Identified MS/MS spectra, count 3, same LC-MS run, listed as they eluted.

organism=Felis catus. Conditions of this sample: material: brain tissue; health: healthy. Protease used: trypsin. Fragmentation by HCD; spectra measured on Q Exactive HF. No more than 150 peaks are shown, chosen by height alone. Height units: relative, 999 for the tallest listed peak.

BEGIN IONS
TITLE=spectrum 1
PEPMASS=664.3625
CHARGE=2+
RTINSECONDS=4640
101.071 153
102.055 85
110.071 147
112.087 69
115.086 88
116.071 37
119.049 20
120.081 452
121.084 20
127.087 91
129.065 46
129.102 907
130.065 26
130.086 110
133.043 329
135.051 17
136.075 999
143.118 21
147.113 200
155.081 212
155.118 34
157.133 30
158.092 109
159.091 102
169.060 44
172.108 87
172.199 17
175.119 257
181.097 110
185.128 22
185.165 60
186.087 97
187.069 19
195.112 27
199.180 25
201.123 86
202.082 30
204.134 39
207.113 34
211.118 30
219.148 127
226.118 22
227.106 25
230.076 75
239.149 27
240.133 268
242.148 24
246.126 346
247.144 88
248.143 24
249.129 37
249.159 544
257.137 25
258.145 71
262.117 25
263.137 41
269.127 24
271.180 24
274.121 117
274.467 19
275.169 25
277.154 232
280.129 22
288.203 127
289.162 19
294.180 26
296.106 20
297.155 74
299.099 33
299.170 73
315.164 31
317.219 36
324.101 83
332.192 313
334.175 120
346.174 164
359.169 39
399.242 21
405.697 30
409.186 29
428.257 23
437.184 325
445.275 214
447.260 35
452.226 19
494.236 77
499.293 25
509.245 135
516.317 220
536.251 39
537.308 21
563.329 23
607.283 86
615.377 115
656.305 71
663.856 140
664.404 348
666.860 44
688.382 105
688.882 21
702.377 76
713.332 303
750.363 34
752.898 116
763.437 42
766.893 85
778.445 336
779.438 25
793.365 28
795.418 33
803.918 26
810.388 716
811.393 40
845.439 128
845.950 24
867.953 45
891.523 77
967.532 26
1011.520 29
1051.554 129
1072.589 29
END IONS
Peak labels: 101.07 = imm Q | 129.10 = y1-18 | 130.09 = y1-17 | 133.04 = imm C(cam) | 136.08 = imm Y | 147.11 = y1 | 242.15 = AIG internal | 249.16 = a2 | 258.15 = y2-17 | 275.17 = y2 | 277.15 = b2 | 299.17 = IGQ internal | 315.16 = y3-17 | 332.19 = y3 | 334.18 = YVA internal | 409.19 = a3 | 437.18 = b3 | 445.28 = y4 | 447.26 = IYVA internal | 499.29 = y5-17 | 516.32 = y5 | 536.25 = C(+57.02)IYV internal | 615.38 = y6 | 713.33 = b5 | 778.45 = y7 | 891.52 = y8 | 1051.55 = y9
ID: LYC(+57.02)IYVAIGQK
Reliability: high, 99%
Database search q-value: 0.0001 | Source protein: ATP synthase subunit alpha (ATP5F1A, A0ABI7YD11)

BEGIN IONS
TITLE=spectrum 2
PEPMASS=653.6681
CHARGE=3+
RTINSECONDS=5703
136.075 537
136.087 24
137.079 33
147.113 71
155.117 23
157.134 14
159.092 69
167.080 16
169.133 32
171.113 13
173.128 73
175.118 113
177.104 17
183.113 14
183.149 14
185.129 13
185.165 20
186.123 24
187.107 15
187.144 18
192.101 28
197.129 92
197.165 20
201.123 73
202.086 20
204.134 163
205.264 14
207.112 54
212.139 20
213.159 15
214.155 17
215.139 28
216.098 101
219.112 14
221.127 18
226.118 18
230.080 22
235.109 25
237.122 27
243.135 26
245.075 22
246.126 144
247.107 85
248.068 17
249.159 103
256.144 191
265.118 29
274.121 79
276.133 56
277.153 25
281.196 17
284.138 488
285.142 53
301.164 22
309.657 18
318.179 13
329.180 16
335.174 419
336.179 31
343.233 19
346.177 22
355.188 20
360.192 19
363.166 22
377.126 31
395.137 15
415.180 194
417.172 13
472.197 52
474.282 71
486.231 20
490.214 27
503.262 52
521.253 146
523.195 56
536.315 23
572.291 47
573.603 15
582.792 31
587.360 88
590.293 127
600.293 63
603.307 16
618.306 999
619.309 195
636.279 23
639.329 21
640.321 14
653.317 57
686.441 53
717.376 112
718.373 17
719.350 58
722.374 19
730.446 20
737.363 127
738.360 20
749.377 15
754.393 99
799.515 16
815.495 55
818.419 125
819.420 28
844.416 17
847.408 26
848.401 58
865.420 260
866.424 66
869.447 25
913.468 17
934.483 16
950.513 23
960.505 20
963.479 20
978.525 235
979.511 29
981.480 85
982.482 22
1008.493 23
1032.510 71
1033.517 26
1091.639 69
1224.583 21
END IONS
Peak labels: 136.08 = imm Y | 137.08 = imm Y iso1 | 147.11 = y1 | 159.09 = imm W | 169.13 = VP-28 internal | 173.13 = TV-28 internal | 183.11 = TV-18 internal | 186.12 = y2-18 | 187.11 = y2-17 | 187.14 = TL-28 internal | 197.13 = VP internal | 201.12 = TV internal | 204.13 = y2 | 207.11 = SF-28 internal | 212.14 = b2-18 | 215.14 = TL internal | 235.11 = SF internal | 237.12 = YT-28 internal | 243.14 = b4-18(2+) | 246.13 = LC(+57.02)-28 internal | 247.11 = YT-18 internal | 248.07 = C(+57.02)S internal | 249.16 = IY-28 internal | 256.14 = PW-28 internal | 265.12 = YT internal | 274.12 = LC(+57.02) internal | 276.13 = FQ internal | 277.15 = IY internal | 284.14 = PW internal | 285.14 = PW internal iso1 | 309.66 = y5(2+) | 335.17 = y3 | 336.18 = y3 iso1 | 343.23 = b3 | 363.17 = SFQ internal | 377.13 = C(+57.02)SF-18 internal | 395.14 = C(+57.02)SF internal | 415.18 = PWM internal | 472.20 = PWMG internal | 486.23 = b4-17 | 503.26 = b4 | 521.25 = y4 | 523.20 = C(+57.02)SFQ internal | 572.29 = b5-18 | 590.29 = b5 | 603.31 = y10-17(2+) | 618.31 = y5 | 619.31 = y5 iso1 | 717.38 = y6 | 718.37 = y6 iso1 | 719.35 = b6-18 | 737.36 = b6 | 738.36 = b6 iso1 | 818.42 = y7 | 819.42 = y7 iso1 | 847.41 = b7-18 | 848.40 = b7-17 | 865.42 = b7 | 866.42 = b7 iso1 | 960.51 = b8-18 | 963.48 = y8-18 | 981.48 = y8 | 982.48 = y8 iso1
ID: KTLC(+57.02)SFQIYTVPWMGK
Reliability: high, 99%
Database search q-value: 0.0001 | Source protein: Cystatin C (CST3, D5MTH1)

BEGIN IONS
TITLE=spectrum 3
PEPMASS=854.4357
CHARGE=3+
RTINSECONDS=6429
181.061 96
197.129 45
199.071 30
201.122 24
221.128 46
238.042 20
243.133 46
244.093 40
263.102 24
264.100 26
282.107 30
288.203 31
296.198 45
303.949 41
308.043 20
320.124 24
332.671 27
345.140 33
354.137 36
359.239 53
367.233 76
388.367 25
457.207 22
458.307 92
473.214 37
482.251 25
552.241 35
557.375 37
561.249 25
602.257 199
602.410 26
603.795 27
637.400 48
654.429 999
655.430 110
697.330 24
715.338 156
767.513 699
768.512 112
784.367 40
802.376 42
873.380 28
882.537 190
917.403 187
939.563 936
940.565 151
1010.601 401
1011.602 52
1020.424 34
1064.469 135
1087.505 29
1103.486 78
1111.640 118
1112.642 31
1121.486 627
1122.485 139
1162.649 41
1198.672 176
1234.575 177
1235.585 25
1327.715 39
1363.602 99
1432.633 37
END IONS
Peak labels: 197.13 = PV internal | 201.12 = LS internal | 221.13 = a2 | 243.13 = EL internal | 244.09 = AGD internal | 263.10 = DF internal | 288.20 = y2 | 296.20 = PVV internal | 320.12 = DFG internal | 345.14 = TAGD internal | 359.24 = y3 | 367.23 = PVVA internal | 458.31 = y4 | 473.21 = b4 | 552.24 = b10-18(2+) | 557.38 = y5 | 561.25 = b10(2+) | 602.26 = b5 | 637.40 = y6-17 | 654.43 = y6 | 655.43 = y6 iso1 | 697.33 = b6-18 | 715.34 = b6 | 767.51 = y7 | 768.51 = y7 iso1 | 784.37 = b7-18 | 802.38 = b7 | 882.54 = y8 | 917.40 = b8 | 939.56 = y9 | 940.57 = y9 iso1 | 1010.60 = y10 | 1011.60 = y10 iso1 | 1064.47 = b9 | 1103.49 = b10-18 | 1111.64 = y11 | 1112.64 = y11 iso1 | 1121.49 = b10 | 1122.49 = b10 iso1 | 1198.67 = y12 | 1234.58 = b11 | 1235.59 = b11 iso1 | 1327.72 = y13 | 1363.60 = b12 | 1432.63 = b13-18
ID: TFSHELSDFGLESTAGDIPVVAIR
Reliability: high, 99%
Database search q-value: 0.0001 | Source protein: Protein disulfide-isomerase (PDIA3, A0ABI8ACP4)